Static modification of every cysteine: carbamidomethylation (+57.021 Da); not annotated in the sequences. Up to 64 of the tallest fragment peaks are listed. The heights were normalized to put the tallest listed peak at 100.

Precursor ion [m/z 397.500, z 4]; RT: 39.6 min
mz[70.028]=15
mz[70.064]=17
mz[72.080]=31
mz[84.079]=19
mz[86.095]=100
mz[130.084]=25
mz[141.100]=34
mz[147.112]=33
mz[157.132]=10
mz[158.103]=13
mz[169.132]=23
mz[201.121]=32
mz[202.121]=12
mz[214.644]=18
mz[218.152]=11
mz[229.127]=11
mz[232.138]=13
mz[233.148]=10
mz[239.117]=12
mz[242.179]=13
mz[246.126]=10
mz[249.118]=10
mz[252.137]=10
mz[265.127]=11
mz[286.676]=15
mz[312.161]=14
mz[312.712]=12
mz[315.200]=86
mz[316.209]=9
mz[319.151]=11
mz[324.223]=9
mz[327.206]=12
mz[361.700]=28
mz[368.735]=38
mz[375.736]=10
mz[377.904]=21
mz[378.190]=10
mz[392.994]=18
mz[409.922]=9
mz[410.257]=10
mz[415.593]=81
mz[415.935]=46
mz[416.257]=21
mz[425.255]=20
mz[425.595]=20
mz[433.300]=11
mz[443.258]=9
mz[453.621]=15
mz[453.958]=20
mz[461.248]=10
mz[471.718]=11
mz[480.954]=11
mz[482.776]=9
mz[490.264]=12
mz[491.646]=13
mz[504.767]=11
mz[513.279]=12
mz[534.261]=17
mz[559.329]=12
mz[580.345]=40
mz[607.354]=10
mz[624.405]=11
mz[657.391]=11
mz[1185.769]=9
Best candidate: DLKEHVIKPVIPAK
Est. probability: 90%
Modifications: none | Theoretical neutral mass: 1585.9556 Da | Cleavages seen: 9 of 13 | Source protein: S-adenosylmethionine synthase (L484_022555, W9R8A3) | Position in protein: 209-222 | Neutral mass: 1585.971 Da | Residues whose order the peaks leave open: K3-H5, I7-K8, P9-V10
Identified fragments:
y1 147.112
y2 218.152
y3 315.200
y3^2 158.103
y4^2 214.644
y6 624.405
y6^2 312.712
y8^2 433.300
y12^3 453.621
y13^4 368.735
b5^2 312.161
b6^2 361.700
b10^2 580.345
b13^3 480.954
a2 201.121
prec-H2O^4 392.994
immonium P 70.064
immonium V 72.080
immonium L/I 86.095
y12^3 iso1 453.958

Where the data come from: In terms of species, the sample is from Morus alba. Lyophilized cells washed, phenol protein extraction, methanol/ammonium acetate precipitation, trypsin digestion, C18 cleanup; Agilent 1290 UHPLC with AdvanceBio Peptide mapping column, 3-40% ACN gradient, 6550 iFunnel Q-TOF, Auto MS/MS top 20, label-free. Digestion: trypsin. Note that the data were acquired on 6550 iFunnel Q-TOF LC/MS with CID fragmentation.